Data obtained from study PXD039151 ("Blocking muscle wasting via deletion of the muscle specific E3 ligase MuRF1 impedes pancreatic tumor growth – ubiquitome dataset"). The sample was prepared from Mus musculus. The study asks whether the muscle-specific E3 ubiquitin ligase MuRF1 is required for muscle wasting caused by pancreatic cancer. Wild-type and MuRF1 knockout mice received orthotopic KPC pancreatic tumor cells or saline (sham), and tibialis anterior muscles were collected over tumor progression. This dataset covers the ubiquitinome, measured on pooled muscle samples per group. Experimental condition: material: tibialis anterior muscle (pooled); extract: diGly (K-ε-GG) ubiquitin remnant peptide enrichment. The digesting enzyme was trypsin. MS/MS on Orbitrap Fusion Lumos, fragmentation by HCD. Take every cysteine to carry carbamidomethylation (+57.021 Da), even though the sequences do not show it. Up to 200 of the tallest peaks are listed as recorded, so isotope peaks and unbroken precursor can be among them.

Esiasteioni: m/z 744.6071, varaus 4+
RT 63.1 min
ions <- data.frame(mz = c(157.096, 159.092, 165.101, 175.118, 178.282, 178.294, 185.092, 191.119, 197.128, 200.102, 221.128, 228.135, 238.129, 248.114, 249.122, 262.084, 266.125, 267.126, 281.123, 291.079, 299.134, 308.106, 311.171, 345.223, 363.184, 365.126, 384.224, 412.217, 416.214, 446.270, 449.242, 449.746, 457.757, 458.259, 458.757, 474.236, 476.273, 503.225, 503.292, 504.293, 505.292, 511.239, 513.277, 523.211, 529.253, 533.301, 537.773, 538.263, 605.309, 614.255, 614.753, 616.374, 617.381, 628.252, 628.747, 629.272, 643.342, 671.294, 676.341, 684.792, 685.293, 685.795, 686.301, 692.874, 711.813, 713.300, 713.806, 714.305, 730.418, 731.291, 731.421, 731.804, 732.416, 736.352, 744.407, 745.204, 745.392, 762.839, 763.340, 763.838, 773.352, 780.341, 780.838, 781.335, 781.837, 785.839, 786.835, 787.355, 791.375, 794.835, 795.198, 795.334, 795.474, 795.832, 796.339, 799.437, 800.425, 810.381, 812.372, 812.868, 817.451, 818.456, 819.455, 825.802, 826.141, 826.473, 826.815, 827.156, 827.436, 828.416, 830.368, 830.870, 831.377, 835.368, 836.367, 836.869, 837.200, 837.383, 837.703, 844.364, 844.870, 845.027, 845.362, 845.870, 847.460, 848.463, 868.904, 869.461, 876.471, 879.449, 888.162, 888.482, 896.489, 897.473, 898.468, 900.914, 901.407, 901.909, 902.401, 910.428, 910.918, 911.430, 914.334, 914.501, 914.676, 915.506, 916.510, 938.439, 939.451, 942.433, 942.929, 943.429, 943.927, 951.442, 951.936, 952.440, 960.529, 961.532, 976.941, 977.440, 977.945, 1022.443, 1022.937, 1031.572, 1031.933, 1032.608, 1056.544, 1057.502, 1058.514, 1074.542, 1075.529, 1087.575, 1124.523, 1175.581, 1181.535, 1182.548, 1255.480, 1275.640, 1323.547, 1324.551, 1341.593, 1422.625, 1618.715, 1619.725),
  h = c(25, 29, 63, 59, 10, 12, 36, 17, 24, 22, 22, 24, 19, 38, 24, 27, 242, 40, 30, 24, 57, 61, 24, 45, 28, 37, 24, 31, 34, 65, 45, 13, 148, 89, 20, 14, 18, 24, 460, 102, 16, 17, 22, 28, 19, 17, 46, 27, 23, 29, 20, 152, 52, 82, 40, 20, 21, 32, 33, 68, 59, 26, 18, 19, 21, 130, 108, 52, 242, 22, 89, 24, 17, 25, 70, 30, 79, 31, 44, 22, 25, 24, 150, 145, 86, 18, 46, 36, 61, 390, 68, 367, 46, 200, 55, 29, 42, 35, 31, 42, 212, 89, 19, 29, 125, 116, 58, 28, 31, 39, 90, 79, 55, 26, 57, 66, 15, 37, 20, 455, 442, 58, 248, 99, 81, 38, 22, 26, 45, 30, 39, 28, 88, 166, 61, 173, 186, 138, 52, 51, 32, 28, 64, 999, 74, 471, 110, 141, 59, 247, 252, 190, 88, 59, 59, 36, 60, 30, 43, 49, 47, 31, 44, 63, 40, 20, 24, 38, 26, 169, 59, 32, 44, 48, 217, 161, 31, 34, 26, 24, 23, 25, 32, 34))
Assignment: NYEFMWNPHLGYILTCPSNLGTGLR and a sodium ion in place of a proton (+21.982 Da), position not fixed by the fragments
Conf.: 0.40
Neutral mass: 2974.399 Da
Ion assignments: 157.096 int PS-CO; 159.092 imm. W; 175.118 y1; 185.092 int PS; 228.135 int NL; 262.084 int TC; 281.123 int PSN-H2O; 299.134 int PSN; 345.223 y3; 412.217 int PSNL; 446.270 y4; 449.242 y9-NH3++; 449.746 y9-NH3++ isotope; 457.757 y9++; 458.259 y9++ isotope; 458.757 y9++ 2nd isotope; 503.292 y5; 504.293 y5 isotope; 505.292 y5 2nd isotope; 529.253 y10-NH3++; 537.773 y10++; 616.374 y6; 617.381 y6 isotope; 692.874 y13-NH3++; 730.418 y7; 731.421 y7 isotope; 799.437 y8-H2O; 800.425 y8-NH3; 817.451 y8; 818.456 y8 isotope; 819.455 y8 2nd isotope; 835.368 b13-H2O++; 844.364 b13++; 844.870 b13++ isotope; 896.489 y9-H2O; 897.473 y9-NH3; 898.468 y9-NH3 isotope; 900.914 b14++; 901.407 b14++ isotope; 901.909 b14++ 2nd isotope; 914.501 y9; 915.506 y9 isotope; 916.510 y9 2nd isotope; 942.433 b15-H2O++; 942.929 b15-H2O++ isotope; 943.429 b15-H2O++ 2nd isotope; 943.927 b15-H2O++ 3rd isotope; 951.442 b15++; 951.936 b15++ isotope; 952.440 b15++ 2nd isotope; 1022.443 b16-H2O++; 1022.937 b16-NH3++; 1057.502 y10-NH3; 1058.514 y10-NH3 isotope; 1074.542 y10; 1175.581 y11